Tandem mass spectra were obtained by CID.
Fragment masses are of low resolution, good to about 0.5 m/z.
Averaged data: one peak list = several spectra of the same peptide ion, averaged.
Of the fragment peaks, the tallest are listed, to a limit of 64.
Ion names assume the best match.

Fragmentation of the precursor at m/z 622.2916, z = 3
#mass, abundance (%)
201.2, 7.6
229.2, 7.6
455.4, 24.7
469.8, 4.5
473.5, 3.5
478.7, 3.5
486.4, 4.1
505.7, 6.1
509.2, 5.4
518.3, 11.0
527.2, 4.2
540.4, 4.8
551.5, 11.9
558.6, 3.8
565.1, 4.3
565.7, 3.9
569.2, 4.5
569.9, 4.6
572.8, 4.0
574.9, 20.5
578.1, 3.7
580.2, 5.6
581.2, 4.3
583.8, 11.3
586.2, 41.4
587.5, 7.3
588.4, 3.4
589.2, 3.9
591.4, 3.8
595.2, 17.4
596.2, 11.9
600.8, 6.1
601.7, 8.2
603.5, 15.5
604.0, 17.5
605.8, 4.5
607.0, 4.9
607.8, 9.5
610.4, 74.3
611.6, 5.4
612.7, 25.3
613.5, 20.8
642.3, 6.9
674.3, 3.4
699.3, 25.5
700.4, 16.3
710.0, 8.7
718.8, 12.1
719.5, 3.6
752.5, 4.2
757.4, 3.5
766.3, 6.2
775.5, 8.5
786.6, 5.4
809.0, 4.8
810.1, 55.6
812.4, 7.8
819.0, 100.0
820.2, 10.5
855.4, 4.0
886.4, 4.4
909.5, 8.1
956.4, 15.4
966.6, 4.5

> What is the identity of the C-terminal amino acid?
K, that is, lysine.

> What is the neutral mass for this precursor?
(m/z − 1.00728) × 3 = 1863.853 Da.

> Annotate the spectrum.
mz,ion
201.2,a2
229.2,b2
455.4,y8^2
478.7,b9^2
518.3,b10-H2O^2
574.9,b11-H2O^2
583.8,b11^2
603.5,b12-H2O^2
612.7,b12^2
642.3,y5
699.3,y6
710.0,y13-H2O^2
718.8,y13^2
775.5,y14^2
786.6,b15^2
810.1,y15-H2O^2
812.4,y7
819.0,y15^2
855.4,b8
909.5,y8
956.4,b9

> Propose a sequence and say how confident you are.
DLSLAHAM[+15.9949]TPLGSC[+57.0215]TM[+15.9949]K, 99%

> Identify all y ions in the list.
y5, y6, y7, y8, y13, y14 and y15.

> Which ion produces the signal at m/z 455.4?
The peak at m/z 455.4 belongs to y8^2, i.e. the last 8 residues (PLGSCTMK), charge 2+.